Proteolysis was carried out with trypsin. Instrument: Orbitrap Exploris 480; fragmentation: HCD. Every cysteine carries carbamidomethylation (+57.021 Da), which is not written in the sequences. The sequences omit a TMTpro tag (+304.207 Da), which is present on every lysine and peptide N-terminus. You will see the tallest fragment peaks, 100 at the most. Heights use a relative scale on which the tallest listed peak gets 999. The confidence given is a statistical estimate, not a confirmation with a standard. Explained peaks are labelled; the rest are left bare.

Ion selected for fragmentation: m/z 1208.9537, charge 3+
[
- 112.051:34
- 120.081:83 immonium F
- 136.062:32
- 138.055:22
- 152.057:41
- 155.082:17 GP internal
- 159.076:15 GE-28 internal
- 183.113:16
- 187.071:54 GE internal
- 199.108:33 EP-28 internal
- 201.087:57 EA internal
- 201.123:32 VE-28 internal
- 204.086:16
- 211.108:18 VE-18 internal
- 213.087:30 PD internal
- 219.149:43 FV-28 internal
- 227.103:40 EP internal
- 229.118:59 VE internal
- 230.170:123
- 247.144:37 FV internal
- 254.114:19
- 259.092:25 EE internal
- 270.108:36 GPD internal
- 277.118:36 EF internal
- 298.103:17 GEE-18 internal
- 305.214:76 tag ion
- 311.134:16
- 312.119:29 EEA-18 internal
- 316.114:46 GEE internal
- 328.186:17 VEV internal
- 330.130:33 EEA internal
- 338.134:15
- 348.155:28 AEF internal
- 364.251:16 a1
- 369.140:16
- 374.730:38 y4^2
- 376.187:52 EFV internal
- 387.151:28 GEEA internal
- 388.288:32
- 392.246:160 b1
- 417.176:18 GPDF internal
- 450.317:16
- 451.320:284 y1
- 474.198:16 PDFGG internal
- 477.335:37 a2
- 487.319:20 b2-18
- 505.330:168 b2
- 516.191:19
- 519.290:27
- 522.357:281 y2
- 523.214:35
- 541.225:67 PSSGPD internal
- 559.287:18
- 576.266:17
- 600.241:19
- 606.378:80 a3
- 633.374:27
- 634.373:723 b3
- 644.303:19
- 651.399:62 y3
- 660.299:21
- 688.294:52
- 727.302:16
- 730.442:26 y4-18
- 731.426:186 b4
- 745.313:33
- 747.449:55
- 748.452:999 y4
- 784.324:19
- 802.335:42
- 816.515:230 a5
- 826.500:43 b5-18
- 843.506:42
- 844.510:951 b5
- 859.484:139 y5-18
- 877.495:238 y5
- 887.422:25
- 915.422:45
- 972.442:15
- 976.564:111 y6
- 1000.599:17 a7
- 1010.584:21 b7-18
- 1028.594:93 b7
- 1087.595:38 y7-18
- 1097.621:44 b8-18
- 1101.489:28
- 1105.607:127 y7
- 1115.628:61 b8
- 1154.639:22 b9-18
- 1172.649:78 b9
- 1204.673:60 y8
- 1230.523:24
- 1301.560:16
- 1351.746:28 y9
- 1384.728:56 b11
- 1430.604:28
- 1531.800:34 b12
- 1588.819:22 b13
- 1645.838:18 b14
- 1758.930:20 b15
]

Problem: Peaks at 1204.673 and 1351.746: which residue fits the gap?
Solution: That is a gap of 147.073, so it matches phenylalanine (F) (residue mass 147.068).

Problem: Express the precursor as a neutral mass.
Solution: A neutral mass of 3623.839 Da follows from (m/z − 1.00728) × 3.

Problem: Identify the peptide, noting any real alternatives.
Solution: SLEPLPSSGPDFGGLGEEAEFVEVEPEAK (99%)

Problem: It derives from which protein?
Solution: Sorting and assembly machinery component 50 homolog (SAMM50, Q9Y512), residues 8 to 36.